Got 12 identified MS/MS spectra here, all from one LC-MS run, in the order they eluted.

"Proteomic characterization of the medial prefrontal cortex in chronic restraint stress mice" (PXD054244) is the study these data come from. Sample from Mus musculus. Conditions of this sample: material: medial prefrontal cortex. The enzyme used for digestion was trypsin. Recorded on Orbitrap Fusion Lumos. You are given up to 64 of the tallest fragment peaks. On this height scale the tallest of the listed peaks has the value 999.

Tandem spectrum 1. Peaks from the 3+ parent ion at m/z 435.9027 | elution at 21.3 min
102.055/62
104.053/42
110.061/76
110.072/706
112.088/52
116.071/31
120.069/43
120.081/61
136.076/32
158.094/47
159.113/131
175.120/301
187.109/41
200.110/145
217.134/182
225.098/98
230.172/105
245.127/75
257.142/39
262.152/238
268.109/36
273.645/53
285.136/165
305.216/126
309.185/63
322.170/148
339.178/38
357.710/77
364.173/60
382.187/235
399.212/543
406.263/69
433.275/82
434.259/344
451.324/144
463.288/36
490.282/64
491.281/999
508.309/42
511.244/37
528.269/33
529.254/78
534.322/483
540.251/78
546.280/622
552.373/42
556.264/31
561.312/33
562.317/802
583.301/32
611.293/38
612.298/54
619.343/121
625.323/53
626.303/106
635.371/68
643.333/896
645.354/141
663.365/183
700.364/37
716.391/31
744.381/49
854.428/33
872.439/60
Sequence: (+304.21)-EGATPFHSR
Reliability: 0.99
Intensity explained: 82% | Cleavages seen: 8 of 8 | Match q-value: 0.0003
Marked peaks: 175.120 (y1+ +R) | 262.152 (y2+ +S) | 399.212 (y3+ +H) | 200.110 (y3++) | 546.280 (y4+ +F) | 273.645 (y4++) | 643.333 (y5+ +P) | 322.170 (y5++) | 744.381 (y6+ +T) | 872.439 (y8+ +GA) | 434.259 (b1+ +(+304.21)-E) | 491.281 (b2+ +G) | 562.317 (b3+ +A) | 663.365 (b4+ +T) | 158.094 (y1-NH3+) | 245.127 (y2-NH3+) | 382.187 (y3-NH3+) | 528.269 (y4-H2O+) | 529.254 (y4-NH3+) | 625.323 (y5-H2O+) | 626.303 (y5-NH3+) | 854.428 (y8-H2O+) | 645.354 (b4-H2O+) | 406.263 (a1+) | 463.288 (a2+) | 534.322 (a3+) | 635.371 (a4+) | 225.098 (int(HS)) | 257.142 (int(FH-CO)) | 285.136 (int(FH)) | 102.055 (Imm-E) | 110.072 (Imm-H) | 112.088 (Imm-R-NH3) | 120.081 (Imm-F) | 305.216 (tag ion)

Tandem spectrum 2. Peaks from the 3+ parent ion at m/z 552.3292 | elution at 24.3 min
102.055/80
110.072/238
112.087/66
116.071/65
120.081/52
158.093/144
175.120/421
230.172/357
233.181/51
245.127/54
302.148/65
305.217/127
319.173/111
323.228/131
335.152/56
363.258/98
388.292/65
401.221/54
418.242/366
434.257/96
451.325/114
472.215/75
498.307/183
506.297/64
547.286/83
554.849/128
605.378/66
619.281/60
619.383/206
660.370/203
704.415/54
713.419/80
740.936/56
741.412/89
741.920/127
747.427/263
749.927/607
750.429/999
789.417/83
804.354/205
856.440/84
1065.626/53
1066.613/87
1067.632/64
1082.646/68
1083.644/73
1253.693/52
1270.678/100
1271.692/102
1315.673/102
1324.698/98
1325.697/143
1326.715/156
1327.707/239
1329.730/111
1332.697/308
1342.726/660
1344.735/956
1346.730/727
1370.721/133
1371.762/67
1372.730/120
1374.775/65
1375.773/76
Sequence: (+304.21)-EK(+304.21)VSGQVGSR
Reliability: 0.90
Intensity explained: 17% | Cleavages seen: 5 of 9 | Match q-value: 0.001
Marked peaks: 175.120 (y1+ +R) | 319.173 (y3+ +GS) | 418.242 (y4+ +V) | 789.417 (y8+) | 434.257 (b1+ +(+304.21)-E) | 619.383 (b6++) | 740.936 (b9++ +VGS) | 158.093 (y1-NH3+) | 245.127 (y2-NH3+) | 302.148 (y3-NH3+) | 401.221 (y4-NH3+) | 102.055 (Imm-E) | 112.087 (Imm-R-NH3) | 305.217 (tag ion)

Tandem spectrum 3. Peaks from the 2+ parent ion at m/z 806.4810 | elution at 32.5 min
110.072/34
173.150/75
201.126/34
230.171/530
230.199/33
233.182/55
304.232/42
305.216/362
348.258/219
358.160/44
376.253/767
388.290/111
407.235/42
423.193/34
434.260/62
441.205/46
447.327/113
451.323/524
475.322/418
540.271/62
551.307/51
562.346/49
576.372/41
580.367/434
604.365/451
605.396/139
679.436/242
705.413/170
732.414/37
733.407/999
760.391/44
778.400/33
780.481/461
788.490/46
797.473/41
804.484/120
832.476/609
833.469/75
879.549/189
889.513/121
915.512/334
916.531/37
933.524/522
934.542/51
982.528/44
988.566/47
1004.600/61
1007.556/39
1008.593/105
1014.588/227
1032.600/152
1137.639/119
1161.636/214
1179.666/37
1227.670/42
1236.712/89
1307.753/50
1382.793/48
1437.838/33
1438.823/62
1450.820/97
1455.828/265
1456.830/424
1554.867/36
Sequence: (+304.21)-AVEEVTVEK(+304.21)
Reliability: 0.99
Intensity explained: 73% | Cleavages seen: 8 of 8 | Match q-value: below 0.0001
Marked peaks: 451.323 (y1+ +K(+304.21)) | 580.367 (y2+ +E) | 679.436 (y3+ +V) | 780.481 (y4+ +T) | 879.549 (y5+ +V) | 1008.593 (y6+ +E) | 1137.639 (y7+ +E) | 1236.712 (y8+ +V) | 376.253 (b1+ +(+304.21)-A) | 475.322 (b2+ +V) | 604.365 (b3+ +E) | 733.407 (b4+ +E) | 832.476 (b5+ +V) | 933.524 (b6+ +T) | 1032.600 (b7+ +V) | 1161.636 (b8+ +E) | 915.512 (b6-H2O+) | 1014.588 (b7-H2O+) | 348.258 (a1+) | 447.327 (a2+) | 576.372 (a3+) | 705.413 (a4+) | 804.484 (a5+) | 1004.600 (a7+) | 797.473 (prec-H2O++) | 201.126 (int(VT)) | 358.160 (int(VEE)) | 305.216 (tag ion)

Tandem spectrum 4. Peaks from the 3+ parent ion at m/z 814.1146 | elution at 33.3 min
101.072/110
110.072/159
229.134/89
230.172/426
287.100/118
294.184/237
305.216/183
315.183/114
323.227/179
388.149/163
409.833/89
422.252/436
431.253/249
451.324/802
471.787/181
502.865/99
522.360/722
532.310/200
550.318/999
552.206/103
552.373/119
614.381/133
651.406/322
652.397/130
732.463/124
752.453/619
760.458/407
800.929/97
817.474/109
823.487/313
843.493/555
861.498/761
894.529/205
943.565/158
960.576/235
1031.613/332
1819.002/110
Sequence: (+304.21)-TGSPLTVATGNDQAATEAK(+304.21)
Reliability: 0.99
Intensity explained: 69% | Cleavages seen: 11 of 18 | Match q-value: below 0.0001
Marked peaks: 451.324 (y1+ +K(+304.21)) | 522.360 (y2+ +A) | 651.406 (y3+ +E) | 752.453 (y4+ +T) | 823.487 (y5+ +A) | 894.529 (y6+ +A) | 550.318 (b3+ +(+304.21)-TGS) | 760.458 (b5+ +PL) | 861.498 (b6+ +T) | 960.576 (b7+ +V) | 1031.613 (b8+ +A) | 532.310 (b3-H2O+) | 843.493 (b6-H2O+) | 732.463 (a5+) | 287.100 (int(GND)) | 388.149 (int(TGND)) | 101.072 (Imm-Q) | 305.216 (tag ion)

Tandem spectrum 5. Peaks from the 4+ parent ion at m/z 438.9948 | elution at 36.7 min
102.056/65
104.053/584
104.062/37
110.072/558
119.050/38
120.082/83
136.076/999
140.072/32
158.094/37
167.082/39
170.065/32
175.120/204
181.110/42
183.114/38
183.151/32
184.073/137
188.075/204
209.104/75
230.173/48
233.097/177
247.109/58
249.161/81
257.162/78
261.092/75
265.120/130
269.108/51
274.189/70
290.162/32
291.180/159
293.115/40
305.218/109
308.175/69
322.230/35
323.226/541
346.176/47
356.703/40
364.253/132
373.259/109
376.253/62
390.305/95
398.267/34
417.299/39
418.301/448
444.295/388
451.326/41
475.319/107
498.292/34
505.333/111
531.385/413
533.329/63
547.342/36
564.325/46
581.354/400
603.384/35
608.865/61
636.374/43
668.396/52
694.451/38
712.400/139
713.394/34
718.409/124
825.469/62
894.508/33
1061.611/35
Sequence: (+304.21)-MEYLSLMHAVVR
Reliability: 0.99
Intensity explained: 54% | Cleavages seen: 7 of 11 | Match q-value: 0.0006
Marked peaks: 175.120 (y1+ +R) | 274.189 (y2+ +V) | 373.259 (y3+ +V) | 444.295 (y4+ +A) | 581.354 (y5+ +H) | 291.180 (y5++) | 712.400 (y6+ +M) | 356.703 (y6++) | 825.469 (y7+ +L) | 158.094 (y1-NH3+) | 257.162 (y2-NH3+) | 564.325 (y5-NH3+) | 894.508 (y8-H2O+) | 181.110 (int(HA-CO)) | 209.104 (int(HA)) | 265.120 (int(EY-CO)) | 269.108 (int(MH)) | 293.115 (int(EY)) | 308.175 (int(HAV)) | 102.056 (Imm-E) | 104.053 (Imm-M) | 110.072 (Imm-H) | 136.076 (Imm-Y) | 305.218 (tag ion)

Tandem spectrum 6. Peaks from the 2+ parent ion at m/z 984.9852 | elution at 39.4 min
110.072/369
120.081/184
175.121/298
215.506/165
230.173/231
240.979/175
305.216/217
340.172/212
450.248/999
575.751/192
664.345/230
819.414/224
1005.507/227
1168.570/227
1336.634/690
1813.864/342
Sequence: (+304.21)-VNDGEWYHVDFQR
Reliability: 0.99
Intensity explained: 74% | Cleavages seen: 7 of 12 | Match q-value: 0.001
Marked peaks: 175.121 (y1+ +R) | 450.248 (y3+ +FQ) | 664.345 (y5+ +VD) | 1336.634 (y10+) | 819.414 (b5+) | 1005.507 (b6+ +W) | 1168.570 (b7+ +Y) | 110.072 (Imm-H) | 120.081 (Imm-F) | 305.216 (tag ion)

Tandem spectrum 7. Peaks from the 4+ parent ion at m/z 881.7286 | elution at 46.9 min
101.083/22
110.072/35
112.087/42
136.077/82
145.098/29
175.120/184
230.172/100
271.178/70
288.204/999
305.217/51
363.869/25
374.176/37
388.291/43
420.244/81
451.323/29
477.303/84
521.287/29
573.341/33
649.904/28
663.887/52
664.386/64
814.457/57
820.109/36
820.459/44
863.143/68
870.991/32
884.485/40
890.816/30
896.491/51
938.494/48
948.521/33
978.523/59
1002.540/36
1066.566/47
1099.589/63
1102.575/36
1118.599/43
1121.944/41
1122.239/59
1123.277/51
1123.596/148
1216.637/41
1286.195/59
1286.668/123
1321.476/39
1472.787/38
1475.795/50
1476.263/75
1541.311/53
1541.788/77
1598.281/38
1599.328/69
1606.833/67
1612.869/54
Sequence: (+304.21)-DTK(+304.21)PFEMVAERPVSYVQTYTAVDIR
Reliability: 0.99
Intensity explained: 58% | Cleavages seen: 12 of 24 | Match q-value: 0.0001
Marked peaks: 175.120 (y1+ +R) | 288.204 (y2+ +I) | 573.341 (y5+ +AVD) | 938.494 (y8+ +TYT) | 1066.566 (y9+ +Q) | 884.485 (y15++) | 1099.589 (y19++) | 420.244 (b1+ +(+304.21)-D) | 521.287 (b2+ +T) | 477.303 (b3++ +K(+304.21)) | 663.887 (b6++ +PFE) | 814.457 (b9++ +MVA) | 820.109 (b16+++) | 896.491 (b18+++ +QT) | 1476.263 (b20++ +YT) | 271.178 (y2-NH3+) | 948.521 (b11-NH3++) | 374.176 (int(PFE)) | 112.087 (Imm-R-NH3) | 136.077 (Imm-Y) | 305.217 (tag ion) | 664.386 (b6++ isotope)

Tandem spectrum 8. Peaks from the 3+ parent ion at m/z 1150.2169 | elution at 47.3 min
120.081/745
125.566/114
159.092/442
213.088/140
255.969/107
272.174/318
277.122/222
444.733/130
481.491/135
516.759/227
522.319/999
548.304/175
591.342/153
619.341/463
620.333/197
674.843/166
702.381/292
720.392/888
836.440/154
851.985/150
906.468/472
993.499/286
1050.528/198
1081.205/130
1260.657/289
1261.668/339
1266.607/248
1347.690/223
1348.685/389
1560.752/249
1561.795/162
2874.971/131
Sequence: (+304.21)-GGEATWSGSEFEISFPDSPGAQAQADHLPR
Reliability: 0.90
Intensity explained: 75% | Cleavages seen: 12 of 29 | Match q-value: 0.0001
Marked peaks: 272.174 (y2+ +PR) | 522.319 (y4+ +HL) | 836.440 (y7+ +QAD) | 1260.657 (y12+) | 1347.690 (y13+ +S) | 548.304 (b3+ +(+304.21)-GGE) | 619.341 (b4+ +A) | 720.392 (b5+ +T) | 906.468 (b6+ +W) | 993.499 (b7+ +S) | 1050.528 (b8+ +G) | 1266.607 (b10+ +SE) | 702.381 (b5-H2O+) | 591.342 (a4+) | 213.088 (int(PD)) | 277.122 (int(EF)) | 120.081 (Imm-F) | 159.092 (Imm-W) | 1261.668 (y12+ isotope)

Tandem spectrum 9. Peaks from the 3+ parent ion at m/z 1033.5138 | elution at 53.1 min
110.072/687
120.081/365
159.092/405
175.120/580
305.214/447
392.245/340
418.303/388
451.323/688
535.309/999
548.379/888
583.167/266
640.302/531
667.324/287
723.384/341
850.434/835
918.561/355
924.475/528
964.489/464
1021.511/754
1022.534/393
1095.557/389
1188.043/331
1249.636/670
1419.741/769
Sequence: (+304.21)-TEPM(+15.99)AWNETADLGLDIGAQGEALGYR
Reliability: 0.90
Intensity explained: 47% | Cleavages seen: 7 of 25 | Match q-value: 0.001
Marked peaks: 175.120 (y1+ +R) | 964.489 (y9+) | 1021.511 (y10+ +G) | 1249.636 (y12+ +DI) | 1419.741 (y14+ +GL) | 535.309 (b2+ +(+304.21)-TE) | 850.434 (b5+ +PM(+15.99)A) | 159.092 (Imm-W) | 305.214 (tag ion)

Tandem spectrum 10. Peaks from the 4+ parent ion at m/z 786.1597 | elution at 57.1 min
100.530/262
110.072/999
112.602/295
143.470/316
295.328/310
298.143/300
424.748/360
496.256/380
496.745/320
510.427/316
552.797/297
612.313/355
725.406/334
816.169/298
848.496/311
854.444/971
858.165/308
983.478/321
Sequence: (+304.21)-FC(+57.02)LEHLPAEFPSLEALVESHAGVER
Reliability: 0.90
Intensity explained: 56% | Cleavages seen: 6 of 24 | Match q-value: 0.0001
Marked peaks: 983.478 (y9+) | 612.313 (b2+ +(+304.21)-FC(+57.02)) | 725.406 (b3+ +L) | 854.444 (b4+ +E) | 496.256 (b5++ +H) | 552.797 (b6++ +L) | 298.143 (int(PAE)) | 110.072 (Imm-H)

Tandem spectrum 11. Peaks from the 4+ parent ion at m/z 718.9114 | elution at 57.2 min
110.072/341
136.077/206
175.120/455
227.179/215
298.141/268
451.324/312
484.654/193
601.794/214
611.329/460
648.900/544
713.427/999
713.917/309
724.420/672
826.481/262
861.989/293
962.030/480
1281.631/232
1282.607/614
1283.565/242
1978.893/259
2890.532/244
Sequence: (+304.21)-LSIMK(+304.21)DEPEAAELILHDALR
Reliability: 0.90
Intensity explained: 64% | Cleavages seen: 8 of 19 | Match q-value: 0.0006
Marked peaks: 175.120 (y1+ +R) | 611.329 (y5+) | 724.420 (y6+ +L) | 648.900 (b6++) | 713.427 (b7++ +E) | 826.481 (b9++ +PE) | 861.989 (b10++ +A) | 962.030 (b12++ +AE) | 227.179 (int(LI)) | 298.141 (int(PEA)) | 110.072 (Imm-H)

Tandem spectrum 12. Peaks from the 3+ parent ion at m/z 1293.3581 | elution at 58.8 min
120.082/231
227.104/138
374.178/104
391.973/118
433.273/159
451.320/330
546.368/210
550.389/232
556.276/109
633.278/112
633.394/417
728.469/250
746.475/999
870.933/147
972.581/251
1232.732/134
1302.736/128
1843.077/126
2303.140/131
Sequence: (+304.21)-QLSLPEFISLPVGTVENQQGQDIDDNWVK(+304.21)
Reliability: 0.90
Intensity explained: 80% | Cleavages seen: 8 of 28 | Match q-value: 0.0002
Marked peaks: 451.320 (y1+ +K(+304.21)) | 550.389 (y2+ +V) | 433.273 (b1+ +(+304.21)-Q) | 546.368 (b2+ +L) | 633.394 (b3+ +S) | 746.475 (b4+ +L) | 972.581 (b6+ +PE) | 1232.732 (b8+ +FI) | 728.469 (b4-H2O+) | 1302.736 (b9-NH3+) | 227.104 (int(PE)) | 120.082 (Imm-F)